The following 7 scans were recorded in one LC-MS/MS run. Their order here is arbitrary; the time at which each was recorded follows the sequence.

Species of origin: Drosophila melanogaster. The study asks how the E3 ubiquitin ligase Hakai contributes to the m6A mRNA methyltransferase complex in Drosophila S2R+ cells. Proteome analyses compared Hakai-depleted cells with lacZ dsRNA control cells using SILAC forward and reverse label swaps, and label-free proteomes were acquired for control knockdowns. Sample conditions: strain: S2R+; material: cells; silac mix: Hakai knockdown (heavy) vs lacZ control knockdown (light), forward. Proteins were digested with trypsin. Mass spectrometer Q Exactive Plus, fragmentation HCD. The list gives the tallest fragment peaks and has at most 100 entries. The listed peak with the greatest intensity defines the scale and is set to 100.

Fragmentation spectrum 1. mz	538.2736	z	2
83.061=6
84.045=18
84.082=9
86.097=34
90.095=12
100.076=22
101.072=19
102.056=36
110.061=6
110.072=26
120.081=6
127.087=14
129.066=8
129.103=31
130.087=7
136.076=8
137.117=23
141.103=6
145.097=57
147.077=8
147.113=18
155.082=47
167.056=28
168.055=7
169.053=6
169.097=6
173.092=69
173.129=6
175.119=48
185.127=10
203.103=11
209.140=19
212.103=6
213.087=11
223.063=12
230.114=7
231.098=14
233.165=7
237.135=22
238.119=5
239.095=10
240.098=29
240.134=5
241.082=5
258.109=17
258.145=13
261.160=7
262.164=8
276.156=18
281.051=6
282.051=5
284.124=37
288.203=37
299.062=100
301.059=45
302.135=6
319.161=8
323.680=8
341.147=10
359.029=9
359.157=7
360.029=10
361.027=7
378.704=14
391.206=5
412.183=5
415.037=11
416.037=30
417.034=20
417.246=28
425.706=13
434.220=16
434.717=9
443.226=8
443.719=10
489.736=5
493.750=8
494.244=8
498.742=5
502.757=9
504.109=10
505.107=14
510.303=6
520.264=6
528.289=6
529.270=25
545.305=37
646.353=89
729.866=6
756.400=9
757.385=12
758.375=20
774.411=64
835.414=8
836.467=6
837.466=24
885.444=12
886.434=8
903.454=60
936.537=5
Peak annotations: [(84.045, "Imm-E-H2O"), (86.097, "Imm-L/I"), (101.072, "Imm-Q"), (102.056, "Imm-E"), (145.097, "a2"), (155.082, "b2-H2O"), (173.092, "b2"), (175.119, "y1"), (203.103, "internal-TE-CO"), (212.103, "internal-QT-H2O"), (213.087, "internal-TE-H2O"), (230.114, "internal-QT"), (231.098, "internal-TE"), (240.098, "internal-EQ-H2O"), (258.109, "internal-EQ"), (284.124, "b3-H2O"), (288.203, "y2"), (302.135, "b3"), (323.680, "y5++"), (341.147, "internal-TEQ-H2O"), (359.157, "internal-TEQ"), (378.704, "y6-H2O++"), (412.183, "b4-H2O"), (417.246, "y3"), (443.226, "y7-H2O++"), (443.719, "y7-NH3++"), (493.750, "y8-H2O++"), (494.244, "y8-NH3++"), (502.757, "y8++"), (529.270, "precursor-H2O++"), (545.305, "y4"), (646.353, "y5"), (756.400, "y6-H2O"), (757.385, "y6-NH3"), (774.411, "y6"), (885.444, "y7-H2O"), (886.434, "y7-NH3"), (903.454, "y7")]
Likeliest peptide: ATEQTQELR (prob. 99%)
tR = 18.5 min

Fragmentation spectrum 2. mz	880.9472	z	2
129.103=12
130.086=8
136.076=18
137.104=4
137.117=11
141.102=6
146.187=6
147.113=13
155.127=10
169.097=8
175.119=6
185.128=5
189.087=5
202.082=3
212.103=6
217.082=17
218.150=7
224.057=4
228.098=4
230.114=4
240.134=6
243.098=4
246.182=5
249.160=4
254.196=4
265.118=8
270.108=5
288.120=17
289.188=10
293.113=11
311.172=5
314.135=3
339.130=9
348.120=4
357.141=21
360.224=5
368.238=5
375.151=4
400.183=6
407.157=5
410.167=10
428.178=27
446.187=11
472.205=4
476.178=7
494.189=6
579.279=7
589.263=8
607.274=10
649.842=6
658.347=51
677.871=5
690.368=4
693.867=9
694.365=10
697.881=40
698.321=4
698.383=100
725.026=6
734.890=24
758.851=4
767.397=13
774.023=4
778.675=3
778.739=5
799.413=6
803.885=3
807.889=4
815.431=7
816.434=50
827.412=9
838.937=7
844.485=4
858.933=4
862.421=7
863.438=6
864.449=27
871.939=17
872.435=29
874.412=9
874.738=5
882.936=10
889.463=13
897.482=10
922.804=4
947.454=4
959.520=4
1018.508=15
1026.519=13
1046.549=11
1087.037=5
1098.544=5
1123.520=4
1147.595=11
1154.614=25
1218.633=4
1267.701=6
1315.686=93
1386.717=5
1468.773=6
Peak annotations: [(129.103, "y1-H2O"), (130.086, "y1-NH3"), (147.113, "y1"), (189.087, "a2"), (212.103, "internal-ASA-H2O"), (217.082, "b2"), (218.150, "y2"), (230.114, "internal-ASA"), (240.134, "internal-APA"), (270.108, "b3-H2O"), (288.120, "b3"), (289.188, "y3"), (357.141, "b4-H2O"), (375.151, "b4"), (428.178, "b5-H2O"), (446.187, "b5"), (472.205, "internal-PATSD"), (658.347, "y13++"), (693.867, "y14++"), (694.365, "y14++ isotope"), (844.485, "y8"), (871.939, "precursor-H2O++"), (872.435, "precursor-H2O++ isotope"), (959.520, "y9"), (1046.549, "y10"), (1147.595, "y11"), (1218.633, "y12"), (1315.686, "y13"), (1386.717, "y14")]
Likeliest peptide: SEASAPATSDNQSLLAAK (prob. 90%)
tR = 56.4 min

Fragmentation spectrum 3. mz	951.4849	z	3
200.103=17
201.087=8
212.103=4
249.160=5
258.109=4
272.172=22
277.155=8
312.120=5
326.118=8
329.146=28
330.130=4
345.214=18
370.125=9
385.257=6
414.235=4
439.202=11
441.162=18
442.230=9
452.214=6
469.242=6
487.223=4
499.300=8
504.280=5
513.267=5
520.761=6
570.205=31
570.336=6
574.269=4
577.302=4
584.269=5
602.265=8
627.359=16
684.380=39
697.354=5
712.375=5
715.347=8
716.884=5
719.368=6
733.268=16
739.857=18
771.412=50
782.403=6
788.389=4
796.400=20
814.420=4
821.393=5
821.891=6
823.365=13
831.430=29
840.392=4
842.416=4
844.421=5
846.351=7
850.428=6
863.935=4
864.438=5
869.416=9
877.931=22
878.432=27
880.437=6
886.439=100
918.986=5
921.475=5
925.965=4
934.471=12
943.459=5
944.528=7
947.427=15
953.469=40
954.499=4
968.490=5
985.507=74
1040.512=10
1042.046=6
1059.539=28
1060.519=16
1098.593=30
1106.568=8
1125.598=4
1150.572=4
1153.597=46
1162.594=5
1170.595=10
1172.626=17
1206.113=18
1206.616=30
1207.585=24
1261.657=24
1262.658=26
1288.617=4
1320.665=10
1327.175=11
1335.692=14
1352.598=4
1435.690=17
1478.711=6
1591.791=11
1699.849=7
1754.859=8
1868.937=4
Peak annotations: [(200.103, "b2"), (258.109, "internal-QE"), (272.172, "y2"), (277.155, "y5-NH3++"), (312.120, "b3-NH3"), (326.118, "internal-PC[Nethylmaleimide]"), (329.146, "b3"), (385.257, "y3"), (414.235, "a4"), (439.202, "internal-LPC[Nethylmaleimide]"), (442.230, "b4"), (499.300, "y4"), (513.267, "b5"), (520.761, "b9++"), (570.336, "y5"), (577.302, "b10++"), (602.265, "internal-PC[Nethylmaleimide]IY"), (627.359, "y6"), (684.380, "y7"), (715.347, "internal-PC[Nethylmaleimide]IYL"), (739.857, "b12++"), (771.412, "y8"), (796.400, "b13++"), (814.420, "internal-PC[Nethylmaleimide]IYLV"), (850.428, "y15++"), (869.416, "y9-NH3"), (877.931, "b14++"), (878.432, "b14++ isotope"), (886.439, "y9"), (925.965, "b15-NH3++"), (934.471, "b15++"), (968.490, "y10-NH3"), (985.507, "y10"), (1040.512, "b9"), (1042.046, "y18++"), (1098.593, "y11"), (1106.568, "y19++"), (1125.598, "a10"), (1153.597, "b10"), (1170.595, "y20++"), (1206.113, "y21++"), (1206.616, "y21++ isotope"), (1261.657, "y12"), (1262.658, "y22++"), (1327.175, "y23++"), (1478.711, "b12"), (1591.791, "b13"), (1699.849, "y15"), (1754.859, "b14")]
Likeliest peptide: AQEIAQENRLPC[Nethylmaleimide]IYLVDSGGANLPR (prob. 99%)
tR = 132.7 min

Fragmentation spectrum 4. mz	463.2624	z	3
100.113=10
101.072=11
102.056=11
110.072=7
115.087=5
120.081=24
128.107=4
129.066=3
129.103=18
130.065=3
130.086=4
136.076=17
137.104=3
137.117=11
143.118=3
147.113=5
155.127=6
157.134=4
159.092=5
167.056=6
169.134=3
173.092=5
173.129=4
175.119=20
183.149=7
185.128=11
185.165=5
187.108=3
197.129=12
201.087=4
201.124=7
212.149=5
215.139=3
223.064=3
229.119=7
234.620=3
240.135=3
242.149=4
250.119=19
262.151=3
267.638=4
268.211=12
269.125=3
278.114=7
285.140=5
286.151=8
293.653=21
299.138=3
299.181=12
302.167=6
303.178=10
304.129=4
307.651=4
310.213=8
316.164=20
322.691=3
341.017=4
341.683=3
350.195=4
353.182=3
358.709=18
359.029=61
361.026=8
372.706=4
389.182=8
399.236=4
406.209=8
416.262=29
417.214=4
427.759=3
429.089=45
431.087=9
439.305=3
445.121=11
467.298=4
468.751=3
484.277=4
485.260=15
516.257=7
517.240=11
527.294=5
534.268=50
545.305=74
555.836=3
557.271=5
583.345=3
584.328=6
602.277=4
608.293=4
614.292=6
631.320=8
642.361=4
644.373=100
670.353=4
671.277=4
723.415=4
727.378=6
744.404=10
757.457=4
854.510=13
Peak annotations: [(101.072, "Imm-Q"), (102.056, "Imm-E"), (136.076, "Imm-Y"), (175.119, "y1"), (201.124, "internal-VE-CO"), (229.119, "internal-VE"), (242.149, "internal-LQ"), (250.119, "a2"), (267.638, "b4++"), (278.114, "b2"), (286.151, "y2-NH3"), (303.178, "y2"), (307.651, "b5-NH3++"), (310.213, "internal-PLV"), (316.164, "b5++"), (322.691, "y5++"), (372.706, "b6++"), (389.182, "b3-NH3"), (399.236, "y3-NH3"), (406.209, "b3"), (416.262, "y3"), (427.759, "y7++"), (467.298, "internal-KQPL"), (516.257, "b4-H2O"), (517.240, "b4-NH3"), (527.294, "y4-H2O"), (534.268, "b4"), (545.305, "y4"), (555.836, "y9++"), (614.292, "b5-NH3"), (631.320, "b5"), (644.373, "y5"), (727.378, "b6-NH3"), (744.404, "b6"), (757.457, "y6"), (854.510, "y7")]
Likeliest peptide: NYKQPLVELQR (prob. 99%)
tR = 57.5 min

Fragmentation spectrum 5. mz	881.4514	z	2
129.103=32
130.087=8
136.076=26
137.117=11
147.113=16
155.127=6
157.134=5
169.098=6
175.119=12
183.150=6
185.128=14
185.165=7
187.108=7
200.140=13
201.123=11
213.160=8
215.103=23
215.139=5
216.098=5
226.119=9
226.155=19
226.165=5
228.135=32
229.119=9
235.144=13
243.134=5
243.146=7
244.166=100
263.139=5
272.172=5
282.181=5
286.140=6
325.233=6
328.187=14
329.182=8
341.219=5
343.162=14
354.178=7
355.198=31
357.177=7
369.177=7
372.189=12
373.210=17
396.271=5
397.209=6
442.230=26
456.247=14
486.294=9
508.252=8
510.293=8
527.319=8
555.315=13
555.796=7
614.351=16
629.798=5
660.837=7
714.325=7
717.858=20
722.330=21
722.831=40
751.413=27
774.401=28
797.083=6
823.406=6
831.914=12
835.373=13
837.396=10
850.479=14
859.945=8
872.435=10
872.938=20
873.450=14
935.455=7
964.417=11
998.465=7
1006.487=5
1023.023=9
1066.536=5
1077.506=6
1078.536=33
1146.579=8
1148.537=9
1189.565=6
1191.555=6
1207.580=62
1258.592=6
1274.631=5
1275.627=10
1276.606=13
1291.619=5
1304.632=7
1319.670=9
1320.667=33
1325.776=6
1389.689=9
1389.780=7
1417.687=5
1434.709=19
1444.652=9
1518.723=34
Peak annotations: [(129.103, "y1-H2O"), (130.087, "y1-NH3"), (147.113, "y1"), (187.108, "a2"), (200.140, "internal-IN-CO"), (201.123, "internal-DI-CO"), (215.103, "b2"), (215.139, "internal-LE-CO"), (226.155, "y2-H2O"), (228.135, "internal-IN"), (229.119, "internal-DI"), (243.134, "internal-LE"), (244.166, "y2"), (328.187, "b3"), (341.219, "internal-INL"), (343.162, "internal-DIN"), (355.198, "y3-H2O"), (357.177, "internal-NLE"), (373.210, "y3"), (442.230, "b4"), (456.247, "internal-DINL"), (486.294, "y4"), (508.252, "internal-HQIE"), (527.319, "a5"), (555.315, "b5"), (614.351, "y5"), (629.798, "b10-H2O++"), (660.837, "y10++"), (717.858, "y11++"), (751.413, "y6"), (774.401, "y12++"), (823.406, "y13-NH3++"), (831.914, "y13++"), (850.479, "y7"), (872.435, "precursor-H2O++"), (872.938, "precursor-NH3++"), (1078.536, "y8"), (1148.537, "b9"), (1189.565, "y9-H2O"), (1207.580, "y9"), (1258.592, "b10-H2O"), (1276.606, "b10"), (1320.667, "y10"), (1389.689, "b11"), (1417.687, "y11-NH3"), (1434.709, "y11"), (1518.723, "b12")]
Likeliest peptide: VDINLEC[Nethylmaleimide]VHQIEPK (prob. 99%)
tR = 107.3 min

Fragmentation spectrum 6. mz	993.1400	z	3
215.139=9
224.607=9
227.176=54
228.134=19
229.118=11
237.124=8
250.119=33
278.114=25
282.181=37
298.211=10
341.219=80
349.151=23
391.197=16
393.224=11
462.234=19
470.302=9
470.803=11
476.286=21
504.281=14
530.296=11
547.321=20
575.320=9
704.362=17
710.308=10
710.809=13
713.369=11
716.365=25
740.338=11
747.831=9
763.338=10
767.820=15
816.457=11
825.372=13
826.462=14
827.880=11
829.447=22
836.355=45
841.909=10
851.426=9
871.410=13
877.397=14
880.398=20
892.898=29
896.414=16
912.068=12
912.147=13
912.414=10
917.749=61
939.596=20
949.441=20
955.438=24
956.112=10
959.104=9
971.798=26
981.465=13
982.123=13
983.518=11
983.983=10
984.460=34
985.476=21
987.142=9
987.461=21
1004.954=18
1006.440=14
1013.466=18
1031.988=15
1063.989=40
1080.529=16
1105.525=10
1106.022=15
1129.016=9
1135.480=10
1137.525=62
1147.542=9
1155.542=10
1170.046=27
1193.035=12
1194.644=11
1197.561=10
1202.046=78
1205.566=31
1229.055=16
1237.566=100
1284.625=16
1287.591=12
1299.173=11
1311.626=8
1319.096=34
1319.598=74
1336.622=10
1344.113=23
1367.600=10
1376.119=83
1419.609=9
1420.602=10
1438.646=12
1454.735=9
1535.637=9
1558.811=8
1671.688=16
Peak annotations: [(227.176, "b2"), (228.134, "internal-IN"), (250.119, "internal-NY-CO"), (278.114, "internal-NY"), (341.219, "b3"), (349.151, "internal-NYA"), (391.197, "internal-INY"), (393.224, "y3"), (462.234, "internal-INYA"), (476.286, "a4"), (504.281, "b4"), (547.321, "a5"), (575.320, "b5"), (704.362, "b6"), (710.308, "y11++"), (710.809, "y11++ isotope"), (740.338, "y6"), (767.820, "y12++"), (836.355, "y13++"), (851.426, "b7"), (877.397, "y7"), (892.898, "y14++"), (917.749, "y22+++"), (949.441, "y15++"), (955.438, "y23+++"), (971.798, "precursor-CH4SO+++"), (981.465, "y16-CH4SO++"), (987.142, "precursor-H2O+++"), (987.461, "precursor-NH3+++"), (1004.954, "y16-NH3++"), (1006.440, "y8"), (1013.466, "y16++"), (1031.988, "y17-CH4SO++"), (1063.989, "y17++"), (1080.529, "b9"), (1105.525, "y18-CH4SO++"), (1106.022, "y18-CH4SO++ isotope"), (1129.016, "y18-NH3++"), (1135.480, "y9"), (1137.525, "y18++"), (1170.046, "y19-CH4SO++"), (1193.035, "y19-H2O++"), (1202.046, "y19++"), (1205.566, "y20-CH4SO++"), (1229.055, "y20-NH3++"), (1237.566, "y20++"), (1319.096, "y21++"), (1319.598, "b22-H2O++"), (1344.113, "y22-CH4SO++"), (1367.600, "y22-NH3++"), (1376.119, "y22++"), (1419.609, "y11"), (1420.602, "y11 isotope"), (1671.688, "y13")]
Likeliest peptide: LINYAEFTQLLHDFHEEHAM[Oxidation]EAFR (prob. 99%)
tR = 144.1 min

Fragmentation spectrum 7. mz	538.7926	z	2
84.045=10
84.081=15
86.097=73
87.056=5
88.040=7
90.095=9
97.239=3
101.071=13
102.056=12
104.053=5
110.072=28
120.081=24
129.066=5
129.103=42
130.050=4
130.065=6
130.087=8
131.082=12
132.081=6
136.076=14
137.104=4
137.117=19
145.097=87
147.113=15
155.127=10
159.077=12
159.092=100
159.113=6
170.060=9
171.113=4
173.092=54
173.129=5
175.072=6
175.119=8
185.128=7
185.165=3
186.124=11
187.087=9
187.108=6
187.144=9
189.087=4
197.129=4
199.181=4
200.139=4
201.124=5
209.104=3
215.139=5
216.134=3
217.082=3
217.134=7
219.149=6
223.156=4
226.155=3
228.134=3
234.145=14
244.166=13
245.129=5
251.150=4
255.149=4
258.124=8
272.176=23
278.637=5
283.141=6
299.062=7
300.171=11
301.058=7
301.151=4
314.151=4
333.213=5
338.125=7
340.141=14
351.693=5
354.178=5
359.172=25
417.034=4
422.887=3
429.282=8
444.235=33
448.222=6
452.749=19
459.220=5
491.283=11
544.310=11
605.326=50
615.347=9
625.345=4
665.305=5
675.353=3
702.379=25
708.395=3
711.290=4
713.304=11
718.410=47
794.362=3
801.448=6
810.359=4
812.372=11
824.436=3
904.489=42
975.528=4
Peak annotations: [(84.081, "Imm-K-NH3"), (86.097, "Imm-L/I"), (87.056, "Imm-N"), (129.103, "y1-H2O"), (130.087, "y1-NH3"), (131.082, "internal-GT-CO"), (145.097, "a2"), (147.113, "y1"), (159.077, "internal-GT"), (159.092, "Imm-W"), (159.113, "internal-VS-CO"), (173.092, "b2"), (173.129, "internal-TV-CO"), (187.108, "internal-VS"), (200.139, "internal-LN-CO"), (201.124, "internal-TV"), (216.134, "y2-H2O"), (228.134, "internal-LN"), (234.145, "y2"), (258.124, "internal-AW"), (272.176, "internal-WL-CO"), (300.171, "internal-WL"), (333.213, "y3"), (359.172, "b3"), (444.235, "y8-NH3++"), (452.749, "y8++"), (491.283, "y5"), (605.326, "y6"), (718.410, "y7"), (904.489, "y8"), (975.528, "y9")]
Likeliest peptide: TAWLNGTVSK (prob. 99%)
tR = 59.8 min